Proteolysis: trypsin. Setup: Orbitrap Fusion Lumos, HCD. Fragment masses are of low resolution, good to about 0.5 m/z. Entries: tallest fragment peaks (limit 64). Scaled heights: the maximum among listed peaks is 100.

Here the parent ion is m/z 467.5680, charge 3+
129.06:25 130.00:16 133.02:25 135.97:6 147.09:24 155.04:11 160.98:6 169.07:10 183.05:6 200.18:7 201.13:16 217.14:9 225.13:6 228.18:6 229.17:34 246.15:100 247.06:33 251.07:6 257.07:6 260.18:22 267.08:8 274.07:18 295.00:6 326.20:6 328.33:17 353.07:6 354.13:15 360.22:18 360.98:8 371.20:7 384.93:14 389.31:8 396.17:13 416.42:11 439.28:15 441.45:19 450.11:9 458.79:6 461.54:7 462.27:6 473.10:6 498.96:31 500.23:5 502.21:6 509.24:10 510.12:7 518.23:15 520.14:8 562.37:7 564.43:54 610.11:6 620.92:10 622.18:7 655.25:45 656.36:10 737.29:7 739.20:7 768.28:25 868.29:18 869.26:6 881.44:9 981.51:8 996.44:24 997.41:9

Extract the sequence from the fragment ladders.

The precursor, m/z 467.5680 with charge state 3+, has neutral mass 1399.682 Da.

y-ion ladder, read starting at the C-terminus, from H2O plus a proton (19.018):
y1 147.09: +128.07 = K/Q
y2 260.18: +113.09 = L/I
y3 389.31: +129.13 = E
y4 518.23: +128.92 = E
y5 655.25: +137.02 = H
y6 768.28: +113.03 = L/I
y7 881.44: +113.16 = L/I
y8 996.44: +115.00 = D
Step from the final y ion to the whole peptide (MH+): 404.25 = residues left unassigned

b ions, from the N-terminus, starting at a proton (1.007):
b2 274.07: +273.06 = a gap that may be C(+57.02) + L/I, or S + W (this step gives no order)
b4 520.14: +246.07 = a gap that may be D + M, or F + V, or M(+15.99) + V (this step gives no order)

The complement of y 996.44 lies 131.19 from b 274.07: M

That gives (273.06 Da)MDLLHEEL(K/Q); these steps do not settle the rest. Any L could be I.

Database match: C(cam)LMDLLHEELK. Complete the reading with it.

The gap of 273.06 is C(cam)L, calculated 273.115.
Peptide mass: 1399.684 Da (calculated).

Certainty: confident
Peak annotations:
mz,ion
147.09,y1
260.18,y2
389.31,y3
518.23,y4
655.25,y5
328.33,y5++
768.28,y6
384.93,y6++
881.44,y7
441.45,y7++
996.44,y8
498.96,y8++
564.43,y9++
620.92,y10++
274.07,b2
520.14,b4
129.06,y1-H2O
371.20,y3-H2O
500.23,y4-H2O
502.21,b4-H2O
562.37,b9-H2O++
133.02,a1
246.15,a2
656.36,y5 M+1
997.41,y8 M+1